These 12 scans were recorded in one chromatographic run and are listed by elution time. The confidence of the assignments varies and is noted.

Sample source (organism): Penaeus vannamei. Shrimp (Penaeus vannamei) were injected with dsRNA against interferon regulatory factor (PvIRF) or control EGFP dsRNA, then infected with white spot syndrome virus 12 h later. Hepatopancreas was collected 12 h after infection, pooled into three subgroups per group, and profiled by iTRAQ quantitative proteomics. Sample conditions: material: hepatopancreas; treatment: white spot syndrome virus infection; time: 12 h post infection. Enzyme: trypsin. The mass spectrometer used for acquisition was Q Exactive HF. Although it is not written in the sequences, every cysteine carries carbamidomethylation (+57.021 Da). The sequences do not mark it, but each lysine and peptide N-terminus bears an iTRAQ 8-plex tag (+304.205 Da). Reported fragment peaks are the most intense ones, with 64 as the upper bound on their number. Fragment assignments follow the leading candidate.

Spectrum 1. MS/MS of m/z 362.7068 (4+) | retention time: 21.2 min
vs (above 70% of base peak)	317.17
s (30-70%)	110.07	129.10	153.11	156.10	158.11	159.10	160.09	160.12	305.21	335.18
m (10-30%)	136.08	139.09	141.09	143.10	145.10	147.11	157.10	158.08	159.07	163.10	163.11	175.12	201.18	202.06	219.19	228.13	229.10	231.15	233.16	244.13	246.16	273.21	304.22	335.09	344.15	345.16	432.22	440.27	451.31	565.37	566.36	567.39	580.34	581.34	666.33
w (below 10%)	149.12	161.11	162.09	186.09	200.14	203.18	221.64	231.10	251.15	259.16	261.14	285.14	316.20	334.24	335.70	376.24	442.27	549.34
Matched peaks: 110.07 H immonium, 432.22 y4, 666.33 y6, 175.12 y1, 246.16 y2, 440.27 b5++, 285.14 y5++, 221.64 b1++, 442.27 b1
Candidate sequences:
1) HLNLPHGEAR, 60%
Precursor neutral mass: 1446.798 Da

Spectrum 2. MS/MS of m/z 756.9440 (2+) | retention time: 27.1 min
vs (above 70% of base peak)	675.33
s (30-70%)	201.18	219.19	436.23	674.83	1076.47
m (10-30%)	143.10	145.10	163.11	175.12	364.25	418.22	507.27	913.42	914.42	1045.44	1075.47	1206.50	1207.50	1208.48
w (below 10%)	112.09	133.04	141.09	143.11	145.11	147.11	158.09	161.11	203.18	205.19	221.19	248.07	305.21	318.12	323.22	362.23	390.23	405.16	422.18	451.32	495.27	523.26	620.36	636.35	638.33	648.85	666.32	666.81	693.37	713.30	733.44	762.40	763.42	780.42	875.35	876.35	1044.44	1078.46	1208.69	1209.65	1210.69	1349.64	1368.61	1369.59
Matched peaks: 364.25 a1, 507.27 b2, 620.36 b3, 451.32 y1, 733.44 b4, 763.42 y4-NH3
Candidate sequences:
1) SDIIQNSK, 45%
Precursor neutral mass: 1511.873 Da

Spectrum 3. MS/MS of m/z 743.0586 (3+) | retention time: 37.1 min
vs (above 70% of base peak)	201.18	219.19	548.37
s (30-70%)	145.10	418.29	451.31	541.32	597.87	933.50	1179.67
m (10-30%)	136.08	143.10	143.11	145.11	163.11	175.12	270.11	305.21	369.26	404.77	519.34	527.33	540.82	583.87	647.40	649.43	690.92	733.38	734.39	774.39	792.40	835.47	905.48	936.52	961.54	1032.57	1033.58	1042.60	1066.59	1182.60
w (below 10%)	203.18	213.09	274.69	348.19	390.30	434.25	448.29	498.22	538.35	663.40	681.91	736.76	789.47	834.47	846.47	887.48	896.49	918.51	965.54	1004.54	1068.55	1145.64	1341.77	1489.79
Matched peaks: 548.37 y2, 451.31 y1, 136.08 Y immonium, 905.48 b6, 774.39 b5-H2O, 792.40 b5, 1182.60 b8, 270.11 int. PN[+0.9840]G, 498.22 int. PN[+0.9840]GID, 274.69 y2++, 434.25 b1, 1068.55 b7, 887.48 b6-H2O, 663.40 y3
Candidate sequences:
1) EVDGSIYNPN[+0.9840]GIDPK, 85%
Modified residues: deamidation on N10
Chemical formula: C84[13C]14H155N23[15N]2O33
Precursor neutral mass: 2226.154 Da

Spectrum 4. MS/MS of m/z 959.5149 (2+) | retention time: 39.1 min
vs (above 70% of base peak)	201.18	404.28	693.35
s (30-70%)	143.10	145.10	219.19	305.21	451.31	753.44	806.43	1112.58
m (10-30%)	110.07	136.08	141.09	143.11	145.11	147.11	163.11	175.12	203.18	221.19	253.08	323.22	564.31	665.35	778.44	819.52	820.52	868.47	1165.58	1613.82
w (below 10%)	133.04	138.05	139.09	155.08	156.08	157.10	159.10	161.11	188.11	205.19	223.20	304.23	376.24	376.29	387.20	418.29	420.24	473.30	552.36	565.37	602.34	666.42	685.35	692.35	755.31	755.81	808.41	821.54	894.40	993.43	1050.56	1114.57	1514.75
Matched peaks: 693.35 b3, 404.28 b1, 806.43 b4, 753.44 y4, 1112.58 y7, 451.31 y1, 868.47 y5, 778.44 a4, 564.31 b2, 1165.58 b7, 665.35 a3, 376.29 a1, 666.42 y3, 133.04 C(cam) immonium, 565.37 y2, 1050.56 b6, 1514.75 y10
Candidate sequences:
1) VCEIPFN[+0.9840]STNK, 99%
Modified residues: deamidation on N7
Chemical formula: C70[13C]14H136N20[15N]2O26S
Precursor neutral mass: 1917.015 Da

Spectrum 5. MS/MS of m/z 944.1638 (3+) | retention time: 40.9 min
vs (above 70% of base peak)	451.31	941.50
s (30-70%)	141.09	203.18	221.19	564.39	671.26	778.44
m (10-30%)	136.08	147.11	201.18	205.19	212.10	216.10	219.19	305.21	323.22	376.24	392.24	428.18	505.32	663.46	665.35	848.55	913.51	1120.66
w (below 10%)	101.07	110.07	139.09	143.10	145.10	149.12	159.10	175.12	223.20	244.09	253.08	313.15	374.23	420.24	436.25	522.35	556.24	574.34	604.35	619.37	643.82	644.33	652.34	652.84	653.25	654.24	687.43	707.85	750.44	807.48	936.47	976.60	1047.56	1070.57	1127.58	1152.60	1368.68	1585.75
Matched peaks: 451.31 y1, 392.24 b1, 505.32 y2-NH3, 136.08 Y immonium, 101.07 Q immonium, 1047.56 b7, 1127.58 y7, 522.35 y2, 1070.57 y6, 619.37 b3
Candidate sequences:
1) SVQLEN[+0.9840]ALSQSQLGPYCQAK, 35%
Precursor neutral mass: 2829.470 Da

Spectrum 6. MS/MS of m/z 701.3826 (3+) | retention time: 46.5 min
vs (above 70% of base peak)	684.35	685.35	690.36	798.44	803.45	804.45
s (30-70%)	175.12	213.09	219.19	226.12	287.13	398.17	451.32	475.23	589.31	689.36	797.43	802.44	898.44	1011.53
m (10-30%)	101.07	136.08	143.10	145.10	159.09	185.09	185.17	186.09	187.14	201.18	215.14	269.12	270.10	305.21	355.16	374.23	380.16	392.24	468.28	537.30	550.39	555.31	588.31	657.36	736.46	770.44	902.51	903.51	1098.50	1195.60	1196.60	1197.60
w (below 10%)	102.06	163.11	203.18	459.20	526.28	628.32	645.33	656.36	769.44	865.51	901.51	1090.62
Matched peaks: 898.44 b5, 451.32 y1, 1011.53 b6, 159.09 W immonium, 555.31 b2, 550.39 y2, 537.30 b2-H2O, 468.28 b1, 736.46 y3, 136.08 Y immonium, 101.07 Q immonium, 1090.62 y6, 102.06 E immonium, 865.51 y4
Candidate sequences:
1) YSVEDIPQEWVK picked at isotope +1, 95%
Modified residues: only the fixed ones
Chemical formula: C83[13C]14H149N21[15N]2O28
From protein: Nardilysin (C7M84_009199, A0A423T7L1)
Precursor neutral mass: 2101.126 Da (M+1 peak)

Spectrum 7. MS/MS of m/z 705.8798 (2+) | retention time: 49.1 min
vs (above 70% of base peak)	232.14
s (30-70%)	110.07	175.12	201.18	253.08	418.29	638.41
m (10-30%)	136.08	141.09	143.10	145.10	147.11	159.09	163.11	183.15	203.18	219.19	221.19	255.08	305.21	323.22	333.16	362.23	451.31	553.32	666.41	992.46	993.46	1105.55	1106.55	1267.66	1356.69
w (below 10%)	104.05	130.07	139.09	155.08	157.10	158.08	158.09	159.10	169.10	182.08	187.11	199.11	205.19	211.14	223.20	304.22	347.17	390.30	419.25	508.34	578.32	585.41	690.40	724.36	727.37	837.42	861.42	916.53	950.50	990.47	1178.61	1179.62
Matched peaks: 232.14 y2, 418.29 b1, 175.12 y1, 993.46 y8 isotope, 992.46 y8, 837.42 b4, 158.09 y1-NH3, 1179.62 b7 isotope, 950.50 b5, 104.05 M immonium, 390.30 a1, 347.17 y3, 578.32 b2, 1178.61 b7
Candidate sequences:
1) LCQMLLDGR picked at isotope +1, 99%
Modified residues: only the fixed ones
Chemical formula: C52[13C]7H104N17[15N]O17S2
From protein: C type lectin containing domain protein (C7M84_007350, A0A423TCJ2)
Precursor neutral mass: 1409.745 Da (M+1 peak)

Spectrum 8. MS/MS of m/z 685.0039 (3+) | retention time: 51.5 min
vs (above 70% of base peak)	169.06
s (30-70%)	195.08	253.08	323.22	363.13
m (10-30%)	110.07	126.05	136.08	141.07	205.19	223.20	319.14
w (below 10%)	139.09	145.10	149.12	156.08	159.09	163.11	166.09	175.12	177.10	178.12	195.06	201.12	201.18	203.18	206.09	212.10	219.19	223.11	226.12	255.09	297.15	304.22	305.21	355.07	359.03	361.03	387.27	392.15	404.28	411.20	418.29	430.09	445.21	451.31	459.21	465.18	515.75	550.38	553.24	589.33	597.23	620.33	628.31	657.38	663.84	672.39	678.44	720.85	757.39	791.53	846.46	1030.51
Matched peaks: 110.07 H immonium, 136.08 Y immonium, 166.09 y1, 1030.51 b5, 459.21 b4++, 159.09 W immonium, 515.75 b5++, 223.11 y2, 628.31 b7++, 720.85 b9++, 663.84 b8++, 757.39 b3, 620.33 b2
Candidate sequences:
1) WEHCLPQANYNLGF, 90%
Modified residues: only the fixed ones
Chemical formula: C87[13C]7H133N24[15N]O25S
Precursor neutral mass: 2051.990 Da
Termini: one end was not made by the enzyme

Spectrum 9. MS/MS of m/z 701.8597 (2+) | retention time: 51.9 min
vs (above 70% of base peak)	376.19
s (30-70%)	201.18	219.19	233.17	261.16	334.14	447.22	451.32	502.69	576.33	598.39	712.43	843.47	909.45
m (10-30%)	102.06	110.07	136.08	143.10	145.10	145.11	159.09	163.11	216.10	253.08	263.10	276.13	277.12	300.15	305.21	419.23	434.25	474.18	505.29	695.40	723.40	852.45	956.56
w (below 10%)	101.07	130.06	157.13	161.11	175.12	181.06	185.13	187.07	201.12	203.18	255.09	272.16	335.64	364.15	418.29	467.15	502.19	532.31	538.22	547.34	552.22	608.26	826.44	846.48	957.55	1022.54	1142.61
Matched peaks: 909.45 b6, 576.33 b3, 434.25 b1, 305.21 cleaved tag, 723.40 b4, 276.13 y2-H2O, 277.12 y2-NH3, 505.29 b2, 102.06 E immonium, 695.40 a4, 364.15 y3-NH3, 101.07 Q immonium, 1022.54 b7
Candidate sequences:
1) EAAFEGISQF, 85%
Modified residues: only the fixed ones
Chemical formula: C57[13C]7H95N14[15N]O20
From protein: Peptidase M24 domain-containing protein (C7M84_016421, A0A423SMZ4)
Precursor neutral mass: 1401.705 Da
Termini: one end was not made by the enzyme

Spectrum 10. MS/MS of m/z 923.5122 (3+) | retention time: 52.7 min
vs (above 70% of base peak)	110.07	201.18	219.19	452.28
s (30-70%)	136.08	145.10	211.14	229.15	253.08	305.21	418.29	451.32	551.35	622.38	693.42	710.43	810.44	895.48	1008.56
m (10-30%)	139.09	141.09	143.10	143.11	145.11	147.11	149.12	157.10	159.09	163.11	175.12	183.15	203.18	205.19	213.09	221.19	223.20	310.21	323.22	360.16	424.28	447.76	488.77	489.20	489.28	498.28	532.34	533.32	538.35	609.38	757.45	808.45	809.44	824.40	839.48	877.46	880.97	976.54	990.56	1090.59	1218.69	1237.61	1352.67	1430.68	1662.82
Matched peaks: 452.28 b1, 110.07 H immonium, 451.32 y1, 1008.56 b7, 551.35 b2, 710.43 y4, 895.48 b6, 622.38 b3, 693.42 b4, 808.45 b5, 839.48 y5, 1218.69 b9, 880.97 y13++, 488.77 y6++, 538.35 y2, 609.38 y3, 1352.67 y9, 877.46 b6-H2O, 310.21 int. PLV, 976.54 y6, 424.28 a1, 990.56 b7-H2O, 1090.59 y7
Candidate sequences:
1) FVAAN[+0.9840]SLPLVVDFNHETASK, 99%
Modified residues: deamidation on N5
Chemical formula: C112[13C]14H198N30[15N]2O37
Precursor neutral mass: 2767.515 Da

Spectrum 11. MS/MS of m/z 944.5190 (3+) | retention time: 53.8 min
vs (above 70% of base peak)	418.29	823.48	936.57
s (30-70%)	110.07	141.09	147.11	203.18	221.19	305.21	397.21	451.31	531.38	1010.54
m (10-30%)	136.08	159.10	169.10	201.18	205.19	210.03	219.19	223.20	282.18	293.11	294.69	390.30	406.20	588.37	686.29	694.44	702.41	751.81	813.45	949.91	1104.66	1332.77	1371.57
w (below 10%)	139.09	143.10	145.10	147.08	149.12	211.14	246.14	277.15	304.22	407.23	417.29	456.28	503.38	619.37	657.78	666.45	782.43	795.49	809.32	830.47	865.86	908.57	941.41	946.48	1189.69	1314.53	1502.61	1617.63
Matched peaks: 1010.54 b6, 110.07 H immonium, 136.08 Y immonium, 813.45 y11++, 782.43 b4, 619.37 b3, 246.14 y2, 456.28 y4, 1189.69 y7, 147.08 y1
Candidate sequences:
1) LSNYLDPVGELHWDKPIVQ, 85%
Modified residues: only the fixed ones
Chemical formula: C117[13C]14H203N31[15N]2O36
Precursor neutral mass: 2830.535 Da
Termini: one end was not made by the enzyme

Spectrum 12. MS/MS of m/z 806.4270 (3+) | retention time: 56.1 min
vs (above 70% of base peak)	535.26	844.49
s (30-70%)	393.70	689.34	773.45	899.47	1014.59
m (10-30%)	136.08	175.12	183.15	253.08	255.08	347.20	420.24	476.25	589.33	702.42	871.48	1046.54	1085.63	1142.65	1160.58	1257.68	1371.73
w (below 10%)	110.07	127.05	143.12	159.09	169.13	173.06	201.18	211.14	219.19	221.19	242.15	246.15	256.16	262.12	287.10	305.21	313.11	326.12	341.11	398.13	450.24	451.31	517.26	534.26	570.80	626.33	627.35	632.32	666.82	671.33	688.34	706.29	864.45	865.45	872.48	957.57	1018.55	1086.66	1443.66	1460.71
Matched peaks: 535.26 b2, 844.49 y8, 689.34 b4, 899.47 b6, 1014.59 y10, 773.45 y7, 589.33 y5, 420.24 b1, 702.42 y6, 1046.54 b7, 175.12 y1, 476.25 y4, 347.20 y3, 1142.65 y12, 1257.68 y13, 871.48 a6, 1085.63 y11, 1371.73 y14, 183.15 int. PL-CO, 1160.58 b8, 957.57 y9, 517.26 b2-H2O, 262.12 int. FN, 211.14 int. PL, 671.33 b4-H2O, 632.32 b3, 242.15 int. AGI, 256.16 int. IAA, 287.10 int. NN[+0.9840]G, 1443.66 b12-NH3, 1018.55 a7, 626.33 int. PGPLFN, 246.15 y2, 173.06 int. N[+0.9840]G, 1460.71 b12
Candidate sequences:
1) DDPGPLFNN[+0.9840]GAGIAALLETAR, 90%
Modified residues: deamidation on N9
Chemical formula: C99[13C]7H169N28[15N]O35
From protein: Peptidase M28 domain-containing protein (C7M84_012066, A0A423SZU1)
Precursor neutral mass: 2416.259 Da